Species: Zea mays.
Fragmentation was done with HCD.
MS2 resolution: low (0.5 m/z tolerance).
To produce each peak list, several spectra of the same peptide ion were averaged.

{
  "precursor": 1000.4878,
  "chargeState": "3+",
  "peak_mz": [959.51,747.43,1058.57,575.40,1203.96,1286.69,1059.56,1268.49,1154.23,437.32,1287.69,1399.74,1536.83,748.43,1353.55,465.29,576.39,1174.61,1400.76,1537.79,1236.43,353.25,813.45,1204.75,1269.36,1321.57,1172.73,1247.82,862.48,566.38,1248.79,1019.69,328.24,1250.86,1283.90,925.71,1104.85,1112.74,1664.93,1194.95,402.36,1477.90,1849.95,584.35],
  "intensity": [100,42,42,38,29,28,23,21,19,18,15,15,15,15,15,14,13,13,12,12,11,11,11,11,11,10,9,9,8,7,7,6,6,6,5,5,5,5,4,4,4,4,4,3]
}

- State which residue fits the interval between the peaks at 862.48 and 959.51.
  A gap of 97.03 fits proline (P), residue mass 97.05.

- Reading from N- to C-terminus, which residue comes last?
  Lysine (K).

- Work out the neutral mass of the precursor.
  Result 2998.442 Da; calc: (m/z − 1.00728) × 3.

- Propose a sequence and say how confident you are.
  1) M(+15.99)FGLETPLM(+15.99)VALQHLLDVPDGDAGAGGDK	99%

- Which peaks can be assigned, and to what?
  437.32: a4 | 465.29: b4 | 566.38: a5 | 575.40: y7 | 576.39: y7 iso1 | 747.43: y9 | 748.43: y9 iso1 | 862.48: y10 | 959.51: y11 | 1058.57: y12 | 1059.56: y12 iso1 | 1104.85: y22++ | 1203.96: y24++ | 1268.49: y25++ or b24-H2O++ | 1286.69: y14 | 1287.69: y14 iso1 | 1353.55: y27++ | 1399.74: y15 | 1400.76: y15 iso1 | 1536.83: y16 | 1537.79: y16 iso1 | 1664.93: y17

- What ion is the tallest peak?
  Peak at m/z 959.51, assigned y11: the last 11 residues (PDGDAGAGGDK), charge 1+.

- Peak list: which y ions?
  y7, y9, y10, y11, y12, y14, y15, y16, y17, y22, y24 and y27.

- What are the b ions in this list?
  b4.